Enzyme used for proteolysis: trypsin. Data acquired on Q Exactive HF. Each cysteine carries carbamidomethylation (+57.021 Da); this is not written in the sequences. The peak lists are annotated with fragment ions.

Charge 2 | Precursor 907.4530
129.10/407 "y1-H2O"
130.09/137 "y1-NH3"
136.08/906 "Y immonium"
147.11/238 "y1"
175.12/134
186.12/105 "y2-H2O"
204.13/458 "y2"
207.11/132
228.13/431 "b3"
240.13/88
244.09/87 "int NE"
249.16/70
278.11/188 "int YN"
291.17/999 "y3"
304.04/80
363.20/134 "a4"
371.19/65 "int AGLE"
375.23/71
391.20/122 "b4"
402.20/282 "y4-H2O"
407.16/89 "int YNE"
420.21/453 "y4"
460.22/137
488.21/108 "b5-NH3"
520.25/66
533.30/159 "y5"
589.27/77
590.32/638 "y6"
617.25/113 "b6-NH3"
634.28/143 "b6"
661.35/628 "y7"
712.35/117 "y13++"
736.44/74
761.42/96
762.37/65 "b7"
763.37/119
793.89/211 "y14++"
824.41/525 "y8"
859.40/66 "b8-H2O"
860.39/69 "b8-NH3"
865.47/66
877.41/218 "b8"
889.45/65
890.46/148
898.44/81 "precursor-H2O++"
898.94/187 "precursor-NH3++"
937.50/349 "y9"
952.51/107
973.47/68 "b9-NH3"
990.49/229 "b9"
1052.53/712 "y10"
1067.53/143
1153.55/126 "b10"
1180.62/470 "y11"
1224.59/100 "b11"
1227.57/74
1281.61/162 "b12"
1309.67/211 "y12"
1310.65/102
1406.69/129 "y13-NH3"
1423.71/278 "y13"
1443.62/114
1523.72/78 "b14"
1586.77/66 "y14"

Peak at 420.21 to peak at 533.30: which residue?
It works out to 113.09, which fits leucine or isoleucine (L/I) (residue mass 113.08).

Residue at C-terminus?
Lysine (K)

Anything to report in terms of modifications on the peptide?
No modification to report.

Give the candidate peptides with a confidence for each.
GGLYNEKDLYAGLESGK
ID confidence: high, 99%

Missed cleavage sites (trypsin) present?
The missed-cleavage count is 1, with no cut after K7.